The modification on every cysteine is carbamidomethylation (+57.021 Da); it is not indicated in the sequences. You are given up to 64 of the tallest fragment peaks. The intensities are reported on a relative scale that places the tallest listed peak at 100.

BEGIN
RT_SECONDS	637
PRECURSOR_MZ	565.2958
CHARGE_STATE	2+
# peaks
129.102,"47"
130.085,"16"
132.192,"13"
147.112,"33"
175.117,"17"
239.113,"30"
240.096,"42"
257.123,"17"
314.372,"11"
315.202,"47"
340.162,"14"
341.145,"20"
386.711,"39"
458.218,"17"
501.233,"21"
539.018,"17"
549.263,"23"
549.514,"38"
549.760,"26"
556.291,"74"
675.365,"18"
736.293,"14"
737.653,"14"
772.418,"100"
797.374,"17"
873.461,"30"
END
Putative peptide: QQTPSTTAPAK
Certainty: 99%
Runners-up: none found
Modifications: none | Chemical formula: C47H80N14O18 | Monoisotopic mass: 1128.5775 Da | Cleavages seen: 5 of 10 | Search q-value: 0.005 | Precursor neutral mass: 1128.577 Da
Explained peaks:
mz,ion
147.112,y1
315.202,y3
675.365,y7
772.418,y8
386.711,y8++
873.461,y9
257.123,b2
129.102,y1-H2O
130.085,y1-NH3
239.113,b2-H2O
240.096,b2-NH3
340.162,b3-H2O
341.145,b3-NH3
797.374,b8-H2O
556.291,prec-H2O++

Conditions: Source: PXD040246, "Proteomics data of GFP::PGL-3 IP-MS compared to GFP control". The sample derives from Caenorhabditis elegans. Sample details: material: embryos; treatment: heat stress (26 °C); extract: GFP-Trap immunoprecipitation. Cleaved with trypsin. Mass spectrometer Orbitrap Exploris 480, fragmentation HCD.